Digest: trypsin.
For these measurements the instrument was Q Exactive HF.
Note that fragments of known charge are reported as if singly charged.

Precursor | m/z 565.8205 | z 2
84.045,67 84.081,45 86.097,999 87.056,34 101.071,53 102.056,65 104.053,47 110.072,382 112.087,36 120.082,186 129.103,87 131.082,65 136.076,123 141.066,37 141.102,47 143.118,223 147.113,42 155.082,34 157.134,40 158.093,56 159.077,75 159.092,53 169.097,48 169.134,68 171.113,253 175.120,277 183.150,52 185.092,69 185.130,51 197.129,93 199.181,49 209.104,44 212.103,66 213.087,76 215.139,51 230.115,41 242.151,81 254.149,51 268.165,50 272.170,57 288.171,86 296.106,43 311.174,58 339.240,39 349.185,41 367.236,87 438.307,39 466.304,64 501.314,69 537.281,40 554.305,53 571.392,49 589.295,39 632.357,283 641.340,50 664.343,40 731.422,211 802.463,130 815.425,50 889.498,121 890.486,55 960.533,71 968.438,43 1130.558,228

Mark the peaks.
imm(L/I) 86.097
imm(M) 104.053
imm(R-NH3) 112.087
AS-CO internal 131.082
AS-H2O internal 141.066
a2 143.118
LA-CO internal 157.134
y1-NH3 158.093
AS internal 159.077
b2 171.113
y1 175.120
LA internal 185.130
ASA-H2O internal 212.103
ASA internal 230.115
b3 242.151
b4-H2O 311.174
y5 501.314
y6 632.357
y7 731.422
y8 802.463
y9 889.498
y10 960.533

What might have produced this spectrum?
GLASAVMAALAR
Reliability: firm
Also possible: nothing close